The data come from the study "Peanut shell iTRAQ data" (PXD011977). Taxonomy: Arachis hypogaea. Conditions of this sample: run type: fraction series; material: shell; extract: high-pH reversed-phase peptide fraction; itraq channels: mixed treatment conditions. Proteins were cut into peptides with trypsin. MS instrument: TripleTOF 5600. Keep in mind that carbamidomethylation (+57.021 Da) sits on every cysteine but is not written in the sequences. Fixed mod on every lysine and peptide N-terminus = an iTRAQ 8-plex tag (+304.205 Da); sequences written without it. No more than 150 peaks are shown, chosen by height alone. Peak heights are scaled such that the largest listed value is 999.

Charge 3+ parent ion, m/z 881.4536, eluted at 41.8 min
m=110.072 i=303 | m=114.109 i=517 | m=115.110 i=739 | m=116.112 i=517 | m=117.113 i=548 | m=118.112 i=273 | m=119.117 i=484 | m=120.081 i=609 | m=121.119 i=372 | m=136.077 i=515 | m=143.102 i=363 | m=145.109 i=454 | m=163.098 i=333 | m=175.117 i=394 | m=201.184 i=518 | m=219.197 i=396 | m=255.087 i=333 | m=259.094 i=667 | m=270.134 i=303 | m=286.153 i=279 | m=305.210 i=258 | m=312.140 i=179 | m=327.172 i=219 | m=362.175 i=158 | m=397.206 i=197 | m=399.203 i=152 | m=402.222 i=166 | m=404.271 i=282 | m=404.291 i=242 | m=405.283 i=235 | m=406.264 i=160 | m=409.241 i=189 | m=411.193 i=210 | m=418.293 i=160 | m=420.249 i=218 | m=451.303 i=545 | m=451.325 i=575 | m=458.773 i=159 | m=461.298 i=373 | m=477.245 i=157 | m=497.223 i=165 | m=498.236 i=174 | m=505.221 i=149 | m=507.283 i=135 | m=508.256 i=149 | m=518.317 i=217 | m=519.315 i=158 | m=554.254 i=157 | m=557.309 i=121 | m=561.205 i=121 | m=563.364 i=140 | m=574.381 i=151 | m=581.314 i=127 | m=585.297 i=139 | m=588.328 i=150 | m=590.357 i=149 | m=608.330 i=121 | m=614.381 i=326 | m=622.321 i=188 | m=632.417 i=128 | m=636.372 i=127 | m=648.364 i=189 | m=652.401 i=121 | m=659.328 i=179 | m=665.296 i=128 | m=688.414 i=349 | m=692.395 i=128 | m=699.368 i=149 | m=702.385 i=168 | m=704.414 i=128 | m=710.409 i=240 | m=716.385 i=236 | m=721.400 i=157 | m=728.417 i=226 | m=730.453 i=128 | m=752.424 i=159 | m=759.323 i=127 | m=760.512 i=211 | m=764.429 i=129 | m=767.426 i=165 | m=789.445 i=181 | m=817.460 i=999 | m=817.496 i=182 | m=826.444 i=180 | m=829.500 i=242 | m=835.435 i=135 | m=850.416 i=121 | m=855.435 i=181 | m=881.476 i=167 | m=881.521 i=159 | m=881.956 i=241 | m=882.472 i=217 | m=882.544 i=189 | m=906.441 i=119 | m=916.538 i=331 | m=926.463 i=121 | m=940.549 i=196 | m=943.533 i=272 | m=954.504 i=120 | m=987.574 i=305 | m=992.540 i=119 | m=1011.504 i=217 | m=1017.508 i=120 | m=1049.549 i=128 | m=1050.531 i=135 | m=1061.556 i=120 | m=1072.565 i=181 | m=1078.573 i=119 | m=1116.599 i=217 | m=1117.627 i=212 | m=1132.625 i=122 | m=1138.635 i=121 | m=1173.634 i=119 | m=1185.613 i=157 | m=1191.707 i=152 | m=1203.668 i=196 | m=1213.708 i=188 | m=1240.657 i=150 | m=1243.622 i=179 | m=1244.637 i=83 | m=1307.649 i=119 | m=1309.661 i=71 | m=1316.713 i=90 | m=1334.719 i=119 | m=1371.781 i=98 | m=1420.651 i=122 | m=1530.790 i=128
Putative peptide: VGINEVAESMM(+15.99)AFNTNYK (confidence 0.60); or VGINEVAESM(+15.99)MAFNTNYK (confidence 0.40)
Annotation (first sequence): 451.325 y1, 614.381 y2, 728.417 y3, 943.533 y5, 581.314 y7 2+, 461.298 b2, 574.381 b3, 688.414 b4, 817.460 b5, 916.538 b6, 987.574 b7, 1116.599 b8, 1203.668 b9, 710.409 y3-H2O, 1072.565 y6-H2O, 136.077 imm(Y), 305.210 whole tag, 114.109 reporter ion, 115.110 reporter ion, 116.112 reporter ion, 117.113 reporter ion, 118.112 reporter ion, 119.117 reporter ion, 121.119 reporter ion